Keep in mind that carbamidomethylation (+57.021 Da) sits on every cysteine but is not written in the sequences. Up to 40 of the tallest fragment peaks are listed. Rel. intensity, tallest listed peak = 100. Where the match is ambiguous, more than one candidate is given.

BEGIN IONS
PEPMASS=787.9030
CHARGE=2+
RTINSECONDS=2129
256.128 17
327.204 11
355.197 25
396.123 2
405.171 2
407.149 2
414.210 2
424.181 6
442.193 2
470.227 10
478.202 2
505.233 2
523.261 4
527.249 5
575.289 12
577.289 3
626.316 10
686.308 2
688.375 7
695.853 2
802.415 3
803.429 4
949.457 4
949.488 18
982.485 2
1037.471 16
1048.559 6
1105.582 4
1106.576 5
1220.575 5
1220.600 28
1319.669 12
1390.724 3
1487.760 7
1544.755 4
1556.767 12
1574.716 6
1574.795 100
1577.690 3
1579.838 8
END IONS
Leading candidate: SPAVN(deam)GVFNLGSGQAR 99%
Modifications: deamidation on N5
Calculated mass: 1573.7849 Da
Error: +4.2 ppm
Backbone bonds with an ion: 10 of 15
From protein: ADP-L-glycero-D-manno-heptose-6-epimerase (hldD, A0A0H3C831)
Residues: 244-259
Species: Caulobacter vibrioides
Measured neutral mass: 1573.791 Da
Assigned peaks:
256.128: b3
327.204: a4
355.197: b4
414.210: y4-NH3
470.227: b5
527.249: b6
575.289: y6
626.316: b7
688.375: y7
695.853: y14++
802.415: y8
949.488: y9
982.485: b10-H2O
1048.559: y10
1105.582: y11
1220.600: y12
1319.669: y13
1390.724: y14
1487.760: y15
1574.795: parent

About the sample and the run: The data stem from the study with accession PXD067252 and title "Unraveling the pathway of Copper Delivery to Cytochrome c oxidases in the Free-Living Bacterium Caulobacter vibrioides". The sample originates from Caulobacter vibrioides NA1000. The sample: strain: NA1000; material: whole cells. The proteins were cleaved with trypsin. The spectra were recorded on timsTOF Pro.